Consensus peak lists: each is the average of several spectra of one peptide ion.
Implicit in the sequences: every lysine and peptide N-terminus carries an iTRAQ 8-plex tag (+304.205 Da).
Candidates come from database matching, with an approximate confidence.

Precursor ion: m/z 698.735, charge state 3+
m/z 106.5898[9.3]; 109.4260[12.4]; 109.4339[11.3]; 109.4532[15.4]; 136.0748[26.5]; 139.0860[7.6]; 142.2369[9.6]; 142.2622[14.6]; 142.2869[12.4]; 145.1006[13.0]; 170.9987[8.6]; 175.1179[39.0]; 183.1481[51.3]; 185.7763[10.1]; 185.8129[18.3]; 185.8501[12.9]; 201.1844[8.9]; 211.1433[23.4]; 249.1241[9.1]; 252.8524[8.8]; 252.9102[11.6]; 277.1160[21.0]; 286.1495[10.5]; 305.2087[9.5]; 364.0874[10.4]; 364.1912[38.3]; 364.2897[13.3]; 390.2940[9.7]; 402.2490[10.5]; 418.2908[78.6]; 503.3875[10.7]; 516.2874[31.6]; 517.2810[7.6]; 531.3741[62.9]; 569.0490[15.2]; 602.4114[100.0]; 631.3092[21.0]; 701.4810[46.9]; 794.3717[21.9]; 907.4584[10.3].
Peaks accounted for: 175.1179 = y1 +R, 402.2490 = y3 +VQ, 516.2874 = y4 +N, 631.3092 = y5 +D, 794.3717 = y6 +Y, 907.4584 = y7 +L, 418.2908 = b1 +L, 531.3741 = b2 +L, 602.4114 = b3 +A, 701.4810 = b4 +V, 286.1495 = y2-NH3, 390.2940 = a1, 503.3875 = a2, 183.1481 = int. PL-CO, 211.1433 = int. PL, 249.1241 = int. FE-CO, 277.1160 = int. FE, 136.0748 = immonium Y, 305.2087 = cleaved tag
Call: LLAVPLFELYDNVQR (0.99)
Calculated mass: 2093.1828 Da | Matched intensity: 69% | Backbone bonds with an ion: 10 of 14 | Protein match: Pre-mRNA cleavage factor Im 25 kDa subunit 2 (CFIS2, Q8GXS3) | Residues whose order the peaks leave open: P5-E8, V13-Q14

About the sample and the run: The sample was taken from Arabidopsis thaliana. Which fragmentation method? HCD.